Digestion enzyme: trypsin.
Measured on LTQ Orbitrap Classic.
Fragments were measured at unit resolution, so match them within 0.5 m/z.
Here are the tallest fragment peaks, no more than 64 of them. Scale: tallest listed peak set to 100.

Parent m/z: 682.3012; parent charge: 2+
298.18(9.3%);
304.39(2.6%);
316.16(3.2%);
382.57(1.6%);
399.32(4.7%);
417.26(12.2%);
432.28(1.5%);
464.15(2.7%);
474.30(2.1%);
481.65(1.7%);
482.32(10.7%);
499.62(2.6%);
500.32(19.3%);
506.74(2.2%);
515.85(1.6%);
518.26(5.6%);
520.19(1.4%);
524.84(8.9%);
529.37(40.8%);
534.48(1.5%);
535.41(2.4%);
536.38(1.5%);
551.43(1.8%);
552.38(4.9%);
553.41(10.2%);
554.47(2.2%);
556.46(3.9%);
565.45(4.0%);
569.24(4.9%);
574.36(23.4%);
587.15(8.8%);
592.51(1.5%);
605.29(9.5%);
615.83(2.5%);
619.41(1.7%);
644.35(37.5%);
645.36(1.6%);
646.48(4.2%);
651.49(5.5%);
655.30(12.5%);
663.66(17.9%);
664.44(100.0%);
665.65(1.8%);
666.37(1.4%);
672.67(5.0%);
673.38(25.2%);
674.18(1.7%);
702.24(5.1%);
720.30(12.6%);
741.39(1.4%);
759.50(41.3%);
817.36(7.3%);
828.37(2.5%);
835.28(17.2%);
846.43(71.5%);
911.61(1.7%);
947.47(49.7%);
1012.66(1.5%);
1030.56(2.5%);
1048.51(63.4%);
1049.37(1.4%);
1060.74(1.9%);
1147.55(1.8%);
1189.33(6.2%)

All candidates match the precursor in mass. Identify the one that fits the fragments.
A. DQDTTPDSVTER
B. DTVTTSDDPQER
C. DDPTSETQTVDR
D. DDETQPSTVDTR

Choice B, DTVTTSDDPQER. b and y ions with a match: 3 for A, 20 for B, 4 for C and 1 for D.

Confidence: almost certain, 99%
Fragment annotation:
304.39: y2
432.28: y3
529.37: y4
644.35: y5
759.50: y6
846.43: y7
947.47: y8
474.30: y8^2+
1048.51: y9
524.84: y9^2+
574.36: y10^2+
316.16: b3
417.26: b4
518.26: b5
605.29: b6
720.30: b7
835.28: b8
828.37: y7-H2O
1030.56: y9-H2O
565.45: y10-H2O^2+
615.83: y11-H2O^2+
298.18: b3-H2O
399.32: b4-H2O
500.32: b5-H2O
702.24: b7-H2O
817.36: b8-H2O
673.38: prec-H2O^2+
645.36: y5 isotope
1049.37: y9 isotope